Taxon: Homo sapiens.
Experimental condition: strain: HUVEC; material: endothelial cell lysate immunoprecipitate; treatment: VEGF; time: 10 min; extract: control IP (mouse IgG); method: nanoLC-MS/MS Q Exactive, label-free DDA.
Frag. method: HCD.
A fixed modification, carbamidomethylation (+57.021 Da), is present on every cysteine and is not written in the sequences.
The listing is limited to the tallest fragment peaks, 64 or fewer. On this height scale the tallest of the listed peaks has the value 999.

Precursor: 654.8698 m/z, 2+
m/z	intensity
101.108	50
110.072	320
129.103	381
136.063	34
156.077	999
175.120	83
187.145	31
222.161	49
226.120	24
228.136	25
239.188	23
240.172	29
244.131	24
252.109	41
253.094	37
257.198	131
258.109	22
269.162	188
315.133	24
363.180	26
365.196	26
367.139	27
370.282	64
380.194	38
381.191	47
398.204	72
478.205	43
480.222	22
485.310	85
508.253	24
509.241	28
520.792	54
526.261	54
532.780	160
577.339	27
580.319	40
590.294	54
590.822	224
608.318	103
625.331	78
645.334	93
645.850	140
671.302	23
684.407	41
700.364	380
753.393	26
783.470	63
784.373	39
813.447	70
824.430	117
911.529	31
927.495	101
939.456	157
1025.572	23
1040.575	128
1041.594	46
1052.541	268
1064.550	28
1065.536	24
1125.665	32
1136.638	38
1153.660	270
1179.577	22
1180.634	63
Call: KKLDAQVQELH
Confidence: 99%
Mods: none
Molecular formula: C57H97N17O18
Calculated monoisotopic mass: 1307.7197 Da
Mass error: +4.0 ppm
From protein: Myosin-10 (MYH10, P35580)
Organism: Homo sapiens
Observed mass: 1307.725 Da
Peaks accounted for: 101.108 -> a1 | 110.072 -> Imm-H | 156.077 -> y1 | 228.136 -> int QV | 239.188 -> b2-H2O | 240.172 -> b2-NH3 | 257.198 -> b2 | 258.109 -> int QE | 269.162 -> y2 | 315.133 -> int DAQ | 370.282 -> b3 | 380.194 -> y3-H2O | 398.204 -> y3 | 485.310 -> b4 | 508.253 -> y4-H2O | 509.241 -> y4-NH3 | 520.792 -> b9^2 | 526.261 -> y4 | 577.339 -> b10^2 | 590.822 -> y10^2 | 625.331 -> y5 | 684.407 -> b6 | 753.393 -> y6 | 783.470 -> b7 | 824.430 -> y7 | 911.529 -> b8 | 939.456 -> y8 | 1040.575 -> b9 | 1052.541 -> y9 | 1125.665 -> a10 | 1136.638 -> b10-NH3 | 1153.660 -> b10 | 1180.634 -> y10
Further peaks fit a co-eluting peptide: KDHNIPGELER (2+), giving 175.120 -> y1 | 244.131 -> b2 | 381.191 -> b3 | 608.318 -> b5 | 700.364 -> y6 | 813.447 -> y7 | 927.495 -> y8 | 1064.550 -> y9 | 1179.577 -> y10